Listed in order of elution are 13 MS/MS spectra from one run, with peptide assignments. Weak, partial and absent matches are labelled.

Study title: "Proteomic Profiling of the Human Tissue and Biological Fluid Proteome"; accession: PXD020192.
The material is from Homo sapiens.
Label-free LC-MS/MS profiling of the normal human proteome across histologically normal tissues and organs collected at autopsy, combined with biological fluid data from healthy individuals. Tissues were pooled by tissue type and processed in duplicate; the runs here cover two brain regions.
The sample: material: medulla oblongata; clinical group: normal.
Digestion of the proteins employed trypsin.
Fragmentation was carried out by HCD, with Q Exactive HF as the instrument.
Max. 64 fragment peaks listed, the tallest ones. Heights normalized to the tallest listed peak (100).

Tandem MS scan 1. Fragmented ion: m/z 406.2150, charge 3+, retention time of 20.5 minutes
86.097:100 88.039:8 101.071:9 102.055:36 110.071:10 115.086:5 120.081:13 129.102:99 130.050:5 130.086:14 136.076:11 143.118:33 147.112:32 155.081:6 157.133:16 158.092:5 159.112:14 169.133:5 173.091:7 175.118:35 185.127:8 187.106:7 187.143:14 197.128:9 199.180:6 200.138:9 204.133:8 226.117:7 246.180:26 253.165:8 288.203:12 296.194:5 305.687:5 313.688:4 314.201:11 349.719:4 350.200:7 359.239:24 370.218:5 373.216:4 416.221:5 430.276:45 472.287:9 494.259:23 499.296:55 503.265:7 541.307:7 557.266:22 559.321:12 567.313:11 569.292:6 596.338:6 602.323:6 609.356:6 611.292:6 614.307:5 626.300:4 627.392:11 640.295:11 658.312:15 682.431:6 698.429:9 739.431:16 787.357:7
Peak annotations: y1+ at 175.118, y2+ at 288.203, y3+ at 359.239, y4+ at 430.276, y5+ at 559.321, b4+ at 557.266, b5+ at 658.312, b6+ at 787.357, y1-NH3+ at 158.092, y5-H2O+ at 541.307, a1+ at 143.118, immonium L/I at 86.097, immonium D at 88.039, immonium E at 102.055
Best hit: (cam)-LRDDTEAAIR
Estimated confidence: tentative, 45%
Next best: LRDD(cam)TEAAIR [speculative, 15%]; LRD(cam)DTEAAIR [speculative, 15%]
The doubt is over which residue is modified.

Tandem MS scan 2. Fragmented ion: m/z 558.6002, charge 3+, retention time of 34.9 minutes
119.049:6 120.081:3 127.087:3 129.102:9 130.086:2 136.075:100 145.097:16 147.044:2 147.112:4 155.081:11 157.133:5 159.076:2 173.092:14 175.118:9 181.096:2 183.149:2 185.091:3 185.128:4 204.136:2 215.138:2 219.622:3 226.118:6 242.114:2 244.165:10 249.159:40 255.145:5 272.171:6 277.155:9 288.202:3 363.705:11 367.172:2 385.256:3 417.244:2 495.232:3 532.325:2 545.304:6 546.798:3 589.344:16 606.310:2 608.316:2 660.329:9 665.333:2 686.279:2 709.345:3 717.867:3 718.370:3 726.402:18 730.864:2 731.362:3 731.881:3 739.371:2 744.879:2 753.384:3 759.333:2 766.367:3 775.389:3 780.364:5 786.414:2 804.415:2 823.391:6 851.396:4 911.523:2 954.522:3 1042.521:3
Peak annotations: y1+ at 175.118, y2+ at 288.202, y3+ at 417.244, y4+ at 545.304, y5+ at 660.329, y6+ at 823.391, b2+ at 159.076, b4+ at 367.172, b5+ at 495.232, b6+ at 608.316, b7+ at 665.333, b8+ at 780.364, b9+ at 851.396, immonium Y at 136.075
Best hit: ASHAQLGDAYDQEIR
Estimated confidence: firm, 99%
Next best: none
Modified residues: none | Share of listed intensity explained: 36% | Source protein: Neurofilament medium polypeptide (NEFM, P07197) | Protein positions: 141-155 | Taxon: Homo sapiens

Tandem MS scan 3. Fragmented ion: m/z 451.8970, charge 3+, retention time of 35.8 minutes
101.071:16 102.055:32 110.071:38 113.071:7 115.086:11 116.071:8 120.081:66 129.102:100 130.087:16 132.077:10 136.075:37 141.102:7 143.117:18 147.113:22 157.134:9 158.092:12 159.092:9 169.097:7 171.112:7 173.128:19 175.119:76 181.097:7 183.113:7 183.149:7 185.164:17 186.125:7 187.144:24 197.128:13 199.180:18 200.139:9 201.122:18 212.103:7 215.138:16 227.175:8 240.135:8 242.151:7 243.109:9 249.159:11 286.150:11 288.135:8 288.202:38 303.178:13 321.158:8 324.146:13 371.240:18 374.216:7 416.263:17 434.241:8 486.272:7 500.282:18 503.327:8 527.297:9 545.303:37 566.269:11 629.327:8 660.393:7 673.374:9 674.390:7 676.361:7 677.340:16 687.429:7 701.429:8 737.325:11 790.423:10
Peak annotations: y1+ at 175.119, y2+ at 303.178, y3+ at 416.263, y4+ at 545.303, y6+ at 673.374, b2+ at 324.146, b4+ at 566.269, b6+ at 737.325, y1-NH3+ at 158.092, y2-NH3+ at 286.150, y4-H2O+ at 527.297, NGA internal at 243.109, immonium Q at 101.071, immonium E at 102.055, immonium H at 110.071, immonium W at 159.092
Best hit: HWLENGAEIQR at M+1
Estimated confidence: firm, 98%
Next best: none
Modified residues: none | Share of listed intensity explained: 31% | Source protein: Aspartoacylase (ASPA, P45381) | Protein positions: 33-43 | Taxon: Homo sapiens

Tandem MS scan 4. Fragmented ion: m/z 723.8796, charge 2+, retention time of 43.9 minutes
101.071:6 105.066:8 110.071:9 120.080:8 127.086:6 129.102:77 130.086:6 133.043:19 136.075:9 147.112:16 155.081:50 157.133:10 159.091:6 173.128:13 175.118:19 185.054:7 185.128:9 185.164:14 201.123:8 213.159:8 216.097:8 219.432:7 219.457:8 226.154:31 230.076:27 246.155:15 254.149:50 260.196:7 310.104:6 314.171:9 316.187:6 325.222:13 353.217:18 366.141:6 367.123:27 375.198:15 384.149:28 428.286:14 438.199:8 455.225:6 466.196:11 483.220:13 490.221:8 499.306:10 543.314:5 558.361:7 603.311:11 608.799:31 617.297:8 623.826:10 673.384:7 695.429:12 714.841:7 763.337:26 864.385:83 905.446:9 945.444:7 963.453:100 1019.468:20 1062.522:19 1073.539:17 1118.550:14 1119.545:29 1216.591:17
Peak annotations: y1+ at 147.112, y2+ at 260.196, y6+ at 558.361, y7+ at 673.384, y10+ at 1019.468, y11+ at 1118.550, y12++ at 623.826, b2+ at 201.123, b4+ at 428.286, b5+ at 543.314, y1-H2O+ at 129.102, y1-NH3+ at 130.086, a2+ at 173.128, immonium C(cam) at 133.043
Best hit: SLKVDC(cam)AN(deam)GIGALK
Estimated confidence: good, 85%
Next best: none
Modified residues: carbamidomethylation on C6 and deamidation on N8 | Share of listed intensity explained: 20% | Source protein: Phosphoacetylglucosamine mutase (PGM3, O95394) | Protein positions: 207-220 | Taxon: Homo sapiens

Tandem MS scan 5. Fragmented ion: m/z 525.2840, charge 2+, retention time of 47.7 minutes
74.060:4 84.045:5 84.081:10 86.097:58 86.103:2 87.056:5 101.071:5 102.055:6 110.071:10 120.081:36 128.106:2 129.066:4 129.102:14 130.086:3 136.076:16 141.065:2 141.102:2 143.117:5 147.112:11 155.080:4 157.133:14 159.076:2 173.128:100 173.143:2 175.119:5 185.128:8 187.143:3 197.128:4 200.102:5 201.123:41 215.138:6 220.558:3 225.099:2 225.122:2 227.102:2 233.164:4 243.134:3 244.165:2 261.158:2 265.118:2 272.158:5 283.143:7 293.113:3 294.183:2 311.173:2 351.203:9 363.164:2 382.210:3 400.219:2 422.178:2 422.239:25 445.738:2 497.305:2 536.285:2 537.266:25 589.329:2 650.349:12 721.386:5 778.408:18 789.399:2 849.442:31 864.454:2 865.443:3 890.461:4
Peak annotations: y1+ at 147.112, y2+ at 294.183, y3+ at 422.239, y4+ at 537.266, y5+ at 650.349, b4+ at 400.219, y1-H2O+ at 129.102, y1-NH3+ at 130.086, b4-H2O+ at 382.210, immonium Q-NH3 at 84.045, immonium K-NH3 at 84.081, immonium L/I at 86.097, immonium Q at 101.071, immonium F at 120.081
Best hit: KPSSLDQFK
Estimated confidence: fair, 80%
Next best: none

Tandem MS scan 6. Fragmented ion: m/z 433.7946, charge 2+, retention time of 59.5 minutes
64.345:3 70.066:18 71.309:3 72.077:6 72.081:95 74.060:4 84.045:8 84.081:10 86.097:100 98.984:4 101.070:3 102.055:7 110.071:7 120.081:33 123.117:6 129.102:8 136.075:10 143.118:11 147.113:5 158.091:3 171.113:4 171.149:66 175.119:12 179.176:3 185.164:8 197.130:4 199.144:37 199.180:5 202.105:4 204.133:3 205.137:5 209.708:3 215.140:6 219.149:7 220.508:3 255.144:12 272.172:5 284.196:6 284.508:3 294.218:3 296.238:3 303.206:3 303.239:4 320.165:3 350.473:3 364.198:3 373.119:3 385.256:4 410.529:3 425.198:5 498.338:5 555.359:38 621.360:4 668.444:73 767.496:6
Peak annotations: y1+ at 175.119, y2+ at 272.172, y3+ at 385.256, y4+ at 498.338, y5+ at 555.359, y6+ at 668.444, b2+ at 199.144, y1-NH3+ at 158.091, y2-NH3+ at 255.144, b3-H2O+ at 294.218, a2+ at 171.149, LG-CO internal at 143.118, LG internal at 171.113, LGL internal at 284.196, immonium P at 70.066, immonium V at 72.081, immonium L/I at 86.097
Best hit: VVLGLLPR
Estimated confidence: firm, 99%
Next best: none
Modified residues: none | Share of listed intensity explained: 70% | Source protein: Platelet-activating factor acetylhydrolase IB subunit alpha1 (PAFAH1B3, Q15102) | Protein positions: 134-141 | Taxon: Homo sapiens

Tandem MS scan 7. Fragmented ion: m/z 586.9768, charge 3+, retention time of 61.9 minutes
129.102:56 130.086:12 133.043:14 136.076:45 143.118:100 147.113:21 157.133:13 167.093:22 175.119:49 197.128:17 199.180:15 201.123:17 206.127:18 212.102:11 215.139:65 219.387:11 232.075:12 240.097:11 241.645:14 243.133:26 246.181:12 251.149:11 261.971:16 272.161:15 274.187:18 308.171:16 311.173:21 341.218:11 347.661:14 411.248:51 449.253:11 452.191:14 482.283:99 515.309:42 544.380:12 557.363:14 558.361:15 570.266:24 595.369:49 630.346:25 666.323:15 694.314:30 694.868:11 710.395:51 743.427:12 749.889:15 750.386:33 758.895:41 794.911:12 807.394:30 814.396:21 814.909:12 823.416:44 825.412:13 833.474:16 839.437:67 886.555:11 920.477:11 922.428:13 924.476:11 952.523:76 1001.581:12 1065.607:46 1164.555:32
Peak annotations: y1+ at 175.119, y2+ at 274.187, y3+ at 411.248, y3++ at 206.127, y4+ at 482.283, y4++ at 241.645, y5+ at 595.369, y6+ at 710.395, y7+ at 839.437, y8+ at 952.523, y9+ at 1065.607, y10++ at 630.346, y11++ at 694.868, y12++ at 758.895, y13++ at 823.416, b2+ at 243.133, b5+ at 694.314, b5++ at 347.661, b6+ at 807.394, b7+ at 920.477, b9+ at 1164.555, y12-H2O++ at 749.889, y12-NH3++ at 750.386, y13-NH3++ at 814.909, b11-NH3++ at 666.323, a2+ at 215.139, H(cam)L internal at 308.171, QEH(cam) internal at 452.191
Best hit: LEQEH(cam)LLEDIAHVR
Estimated confidence: fair, 75%
Next best: none

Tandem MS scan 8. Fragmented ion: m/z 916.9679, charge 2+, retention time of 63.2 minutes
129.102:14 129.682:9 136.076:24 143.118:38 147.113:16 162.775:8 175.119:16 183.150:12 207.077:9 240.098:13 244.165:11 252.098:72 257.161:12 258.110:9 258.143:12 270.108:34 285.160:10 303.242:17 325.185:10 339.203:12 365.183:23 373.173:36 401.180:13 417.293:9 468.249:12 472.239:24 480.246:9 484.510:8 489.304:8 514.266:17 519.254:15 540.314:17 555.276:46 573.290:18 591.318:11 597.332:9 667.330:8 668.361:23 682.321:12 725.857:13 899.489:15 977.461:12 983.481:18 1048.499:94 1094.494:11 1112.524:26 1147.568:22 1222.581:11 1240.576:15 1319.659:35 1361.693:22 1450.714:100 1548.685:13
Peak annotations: y1+ at 147.113, y9+ at 1048.499, y10+ at 1147.568, y12+ at 1361.693, b2+ at 258.143, b3+ at 373.173, b4+ at 472.239, b5+ at 573.290, y1-H2O+ at 129.102, b5-H2O+ at 555.276, b6-H2O+ at 668.361, a1+ at 143.118
Best hit: (cam)-LSDVTLVPVSC(cam)SELEK
Estimated confidence: tentative, 40%
Next best: none

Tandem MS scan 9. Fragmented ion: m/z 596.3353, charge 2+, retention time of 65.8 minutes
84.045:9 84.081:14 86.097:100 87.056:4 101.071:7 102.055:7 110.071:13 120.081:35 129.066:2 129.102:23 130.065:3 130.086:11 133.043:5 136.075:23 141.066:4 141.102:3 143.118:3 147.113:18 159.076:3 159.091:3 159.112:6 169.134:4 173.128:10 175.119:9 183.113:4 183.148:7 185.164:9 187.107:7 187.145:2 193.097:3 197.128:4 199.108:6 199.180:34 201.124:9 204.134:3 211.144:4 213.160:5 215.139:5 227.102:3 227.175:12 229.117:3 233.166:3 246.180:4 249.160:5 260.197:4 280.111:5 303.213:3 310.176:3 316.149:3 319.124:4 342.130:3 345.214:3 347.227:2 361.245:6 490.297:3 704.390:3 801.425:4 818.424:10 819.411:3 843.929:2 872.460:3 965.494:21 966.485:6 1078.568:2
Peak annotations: y1+ at 147.113, y2+ at 260.197, y3+ at 361.245, y7+ at 818.424, y8+ at 965.494, b2+ at 227.175, y1-H2O+ at 129.102, y1-NH3+ at 130.086, a2+ at 199.180, TL-CO internal at 187.145, TL-H2O internal at 197.128, VQ(deam)-CO internal at 201.124, TL internal at 215.139, VQ(deam) internal at 229.117, immonium K-NH3 at 84.081, immonium L/I at 86.097, immonium N at 87.056, immonium F at 120.081
Best hit: LLFNDVQ(deam)TLK
Estimated confidence: good, 90%
Next best: LLFN(deam)DVQTLK [speculative, 5%]
The doubt is over which residue is modified.
Modified residues: deamidation on Q7 | Share of listed intensity explained: 58% | Source protein: Plectin (PLEC, Q15149) | Protein positions: 588-597 | Taxon: Homo sapiens

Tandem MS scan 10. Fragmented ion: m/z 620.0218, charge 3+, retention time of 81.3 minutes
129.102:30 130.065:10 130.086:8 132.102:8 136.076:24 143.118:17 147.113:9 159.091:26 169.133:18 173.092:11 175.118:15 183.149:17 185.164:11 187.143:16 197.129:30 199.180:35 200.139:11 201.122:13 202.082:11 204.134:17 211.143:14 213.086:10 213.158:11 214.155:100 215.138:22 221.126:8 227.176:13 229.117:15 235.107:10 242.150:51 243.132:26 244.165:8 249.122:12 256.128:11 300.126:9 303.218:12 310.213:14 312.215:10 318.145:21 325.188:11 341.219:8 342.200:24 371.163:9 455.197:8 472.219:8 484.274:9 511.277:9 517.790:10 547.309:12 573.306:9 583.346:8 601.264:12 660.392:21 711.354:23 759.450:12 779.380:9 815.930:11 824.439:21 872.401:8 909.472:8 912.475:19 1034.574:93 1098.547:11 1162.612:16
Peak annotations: y1+ at 175.118, y4+ at 511.277, y6+ at 711.354, y7+ at 824.439, y9+ at 1034.574, y9++ at 517.790, b2+ at 242.150, b4+ at 484.274, b5+ at 583.346, y10-NH3++ at 573.306, a2+ at 214.155, VLQ internal at 341.219, IEV internal at 342.200
Best hit: (cam)-ALIEVLQPLIAEHQAR
Estimated confidence: fair, 70%
Next best: none

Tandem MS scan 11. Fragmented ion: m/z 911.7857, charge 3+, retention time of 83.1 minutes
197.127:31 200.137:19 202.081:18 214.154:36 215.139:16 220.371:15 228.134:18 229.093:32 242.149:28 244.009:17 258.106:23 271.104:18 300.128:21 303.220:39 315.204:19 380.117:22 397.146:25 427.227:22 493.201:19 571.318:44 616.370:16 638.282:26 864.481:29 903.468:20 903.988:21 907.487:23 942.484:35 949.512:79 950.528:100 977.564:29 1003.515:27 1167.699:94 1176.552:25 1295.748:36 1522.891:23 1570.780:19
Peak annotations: y7+ at 864.481, y8+ at 977.564, y15++ at 903.468, b2+ at 242.149, b4+ at 427.227, a2+ at 214.154
Best hit: QIANQC(cam)PDPSC(cam)KQDLLAYLEQIK at M+1
Estimated confidence: tentative, 60%
Next best: none

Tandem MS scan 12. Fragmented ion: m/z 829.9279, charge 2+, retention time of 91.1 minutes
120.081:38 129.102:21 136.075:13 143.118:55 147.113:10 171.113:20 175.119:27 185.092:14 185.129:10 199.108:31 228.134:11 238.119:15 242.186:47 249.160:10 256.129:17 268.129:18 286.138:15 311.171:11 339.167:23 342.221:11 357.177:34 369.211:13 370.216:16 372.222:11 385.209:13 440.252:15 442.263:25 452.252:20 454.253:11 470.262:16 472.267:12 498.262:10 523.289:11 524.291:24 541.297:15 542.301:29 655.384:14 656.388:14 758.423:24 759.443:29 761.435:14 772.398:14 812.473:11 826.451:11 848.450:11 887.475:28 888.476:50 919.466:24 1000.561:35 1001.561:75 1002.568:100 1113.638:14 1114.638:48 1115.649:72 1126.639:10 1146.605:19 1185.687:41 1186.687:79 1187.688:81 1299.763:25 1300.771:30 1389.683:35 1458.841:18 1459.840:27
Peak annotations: y1+ at 175.119, y6+ at 772.398, y7+ at 919.466, y9+ at 1146.605, y11+ at 1389.683, b1+ at 171.113, b3+ at 385.209, a1+ at 143.118, a2+ at 242.186, immonium F at 120.081, immonium Y at 136.075
Best hit: (cam)-LVDQNIFSFYLSR
Estimated confidence: fair, 75%
Next best: none

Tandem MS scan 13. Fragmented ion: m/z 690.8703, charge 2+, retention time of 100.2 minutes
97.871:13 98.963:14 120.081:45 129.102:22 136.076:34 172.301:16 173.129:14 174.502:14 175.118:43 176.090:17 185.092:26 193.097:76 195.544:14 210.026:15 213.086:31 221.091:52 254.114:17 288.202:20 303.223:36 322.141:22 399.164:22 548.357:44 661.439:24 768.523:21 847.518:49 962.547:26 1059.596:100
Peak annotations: y1+ at 175.118, y2+ at 288.202, y4+ at 548.357, y5+ at 661.439, y6+ at 847.518, y7+ at 962.547, y8+ at 1059.596, b2+ at 221.091, b3+ at 322.141, a2+ at 193.097, PD-CO internal at 185.092, PD internal at 213.086, PDW internal at 399.164, immonium F at 120.081, immonium Y at 136.076
Best hit: GYTPDWIFLLR
Estimated confidence: firm, 99%
Next best: none
Modified residues: none | Share of listed intensity explained: 74%